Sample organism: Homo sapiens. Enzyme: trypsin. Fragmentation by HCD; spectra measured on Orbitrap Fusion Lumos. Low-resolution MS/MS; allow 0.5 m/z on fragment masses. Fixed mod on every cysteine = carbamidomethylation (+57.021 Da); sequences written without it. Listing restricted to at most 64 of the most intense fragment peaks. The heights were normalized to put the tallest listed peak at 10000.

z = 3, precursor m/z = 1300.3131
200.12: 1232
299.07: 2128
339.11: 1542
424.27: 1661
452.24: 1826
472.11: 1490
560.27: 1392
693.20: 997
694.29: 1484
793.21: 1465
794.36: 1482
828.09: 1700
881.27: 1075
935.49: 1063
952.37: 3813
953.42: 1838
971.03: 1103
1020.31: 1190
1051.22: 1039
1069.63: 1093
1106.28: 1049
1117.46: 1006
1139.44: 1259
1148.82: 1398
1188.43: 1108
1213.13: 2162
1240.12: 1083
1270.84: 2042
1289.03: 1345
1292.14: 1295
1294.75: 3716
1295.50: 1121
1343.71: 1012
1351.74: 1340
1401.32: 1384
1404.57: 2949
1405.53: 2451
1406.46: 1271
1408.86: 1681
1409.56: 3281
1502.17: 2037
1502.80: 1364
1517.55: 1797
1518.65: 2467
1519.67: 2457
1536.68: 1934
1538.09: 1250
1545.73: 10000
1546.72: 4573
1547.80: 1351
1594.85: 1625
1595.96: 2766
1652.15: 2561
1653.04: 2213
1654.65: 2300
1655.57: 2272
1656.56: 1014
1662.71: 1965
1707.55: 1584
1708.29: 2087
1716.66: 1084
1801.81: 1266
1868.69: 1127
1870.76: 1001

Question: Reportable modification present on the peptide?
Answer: None.

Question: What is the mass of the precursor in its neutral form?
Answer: Mass (neutral) 3897.917 Da, computed as (m/z − 1.00728) × 3.

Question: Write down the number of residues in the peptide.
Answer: The peptide has 35 residues.

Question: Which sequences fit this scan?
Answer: QAVGIQNVSWNYDQSAVVATLHLSEATENNVAWQR (confidence 0.99)

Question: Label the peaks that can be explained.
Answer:
y4	560.27
y9	1117.46
y10	1188.43
y12	1404.57
y13	1517.55
y14	1654.65
y14^2+	828.09
y16	1868.69
y18^2+	1020.31
y19^2+	1069.63
y21^2+	1148.82
y24^2+	1351.74
y25^2+	1408.86
y26^2+	1502.17
y27^2+	1545.73
y28^2+	1594.85
y29^2+	1652.15
b2	200.12
b3	299.07
b24^2+	1292.14
y3-NH3	472.11
b4-NH3	339.11
b5-NH3	452.24
b7-H2O	693.20
b7-NH3	694.29
a15	1662.71
y12 isotope	1405.53
y14 isotope	1655.57

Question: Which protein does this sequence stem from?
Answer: Ubiquinone biosynthesis monooxygenase COQ6, mitochondrial (COQ6, Q9Y2Z9), residues 216 to 250.

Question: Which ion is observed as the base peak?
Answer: m/z 1545.73 is due to y27^2+, that is, the last 27 residues (SWNYDQSAVVATLHLSEATENNVAWQR), charge 2+.